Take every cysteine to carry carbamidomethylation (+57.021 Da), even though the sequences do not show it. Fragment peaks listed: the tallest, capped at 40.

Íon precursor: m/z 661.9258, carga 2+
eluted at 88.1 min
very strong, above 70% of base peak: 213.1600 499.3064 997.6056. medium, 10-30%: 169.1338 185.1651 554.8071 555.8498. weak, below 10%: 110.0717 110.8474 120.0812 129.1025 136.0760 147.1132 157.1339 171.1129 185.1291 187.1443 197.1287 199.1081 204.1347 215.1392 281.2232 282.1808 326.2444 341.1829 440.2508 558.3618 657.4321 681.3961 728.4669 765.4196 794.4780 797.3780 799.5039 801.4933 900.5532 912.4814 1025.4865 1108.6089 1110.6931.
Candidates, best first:
1) VLIPTAAVGALIGK 99%
Calculated monoisotopic mass: 1321.8333 Da
Error: +2.8 ppm
Protein: K Homology domain containing protein (WBGene00276171, A0A2A6CRT9)
Position in protein: 58-71
Taxon: Pristionchus pacificus
Matched peaks:
213.1600	b2
997.6056	y11
499.3064	y11++
185.1651	a2
555.8498	y12++
558.3618	y6
199.1081	internal-PT
799.5039	y9
326.2444	b3
204.1347	y2
900.5532	y10
728.4669	y8
171.1129	internal-AV
657.4321	y7
185.1291	internal-AL
1110.6931	y12
341.1829	internal-PTAA
147.1132	y1
157.1339	internal-AL-CO
129.1025	y1-H2O
440.2508	internal-PTAAV

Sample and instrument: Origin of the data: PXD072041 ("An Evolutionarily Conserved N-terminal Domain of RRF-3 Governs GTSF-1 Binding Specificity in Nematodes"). Species in the dataset: Caenorhabditis briggsae and Pristionchus pacificus. The study tests whether the nematode GTSF-1 binds the RNA-dependent RNA polymerase RRF-3, rather than PIWI, across nematode species, and maps the binding domain. Immunoprecipitation with mass spectrometry of GTSF-1 from gravid adult lysates of C. briggsae and P. pacificus was compared with rabbit IgG control pull-downs or gtsf-1 deletion animals, with 4 biological replicates. Recorded for this sample: material: whole animals (gravid adults); genotype: wild type; treatment: IgG control (rabbit IgG); time: adult; extract: immunoprecipitation. Peptides were generated by digestion with trypsin. Peptides were fragmented with HCD and the spectra were recorded on Q Exactive Plus.